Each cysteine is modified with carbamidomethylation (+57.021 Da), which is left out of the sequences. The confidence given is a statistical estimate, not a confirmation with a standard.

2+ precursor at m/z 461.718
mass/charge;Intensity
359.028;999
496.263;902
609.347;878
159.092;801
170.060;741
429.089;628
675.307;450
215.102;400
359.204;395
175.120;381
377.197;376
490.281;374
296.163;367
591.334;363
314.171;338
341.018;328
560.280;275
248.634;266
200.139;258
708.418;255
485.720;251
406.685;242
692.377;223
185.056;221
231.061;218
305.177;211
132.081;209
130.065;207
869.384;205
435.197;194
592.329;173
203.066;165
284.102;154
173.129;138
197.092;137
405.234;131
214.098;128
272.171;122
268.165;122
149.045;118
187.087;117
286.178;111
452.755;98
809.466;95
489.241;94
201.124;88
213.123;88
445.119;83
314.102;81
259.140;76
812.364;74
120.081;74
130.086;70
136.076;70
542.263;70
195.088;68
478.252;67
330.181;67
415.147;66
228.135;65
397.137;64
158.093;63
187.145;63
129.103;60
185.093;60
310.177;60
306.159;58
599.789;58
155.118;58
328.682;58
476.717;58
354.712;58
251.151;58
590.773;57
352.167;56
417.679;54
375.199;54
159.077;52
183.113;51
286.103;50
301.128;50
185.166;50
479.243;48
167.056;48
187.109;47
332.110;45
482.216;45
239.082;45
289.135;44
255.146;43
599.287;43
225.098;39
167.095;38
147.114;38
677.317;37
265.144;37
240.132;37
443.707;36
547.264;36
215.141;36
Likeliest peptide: DDTTIAMR - confident
Share of listed intensity explained: 15%; Cleavages seen: 6 of 7; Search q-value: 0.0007; Residues whose order the peaks leave open: none
Labelled peaks: 175.12 -> y(1); 306.16 -> y(2); 377.20 -> y(3); 490.28 -> y(4); 591.33 -> y(5); 692.38 -> y(6); 231.06 -> b(2); 332.11 -> b(3); 158.09 -> y(1)-17; 289.14 -> y(2)-17; 314.10 -> b(3)-18; 415.15 -> b(4)-18; 203.07 -> a(2)

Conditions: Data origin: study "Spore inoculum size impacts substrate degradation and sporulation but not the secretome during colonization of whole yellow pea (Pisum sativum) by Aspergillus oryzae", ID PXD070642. Species listed for the study: Lathyrus oleraceus and Aspergillus oryzae RIB40. Recorded for this sample: material: aqueous extract of colonized pea; time: 7 days; medium: whole yellow pea (solid-state fermentation). Proteins were cut into peptides with trypsin. Measured on Orbitrap Exploris 480.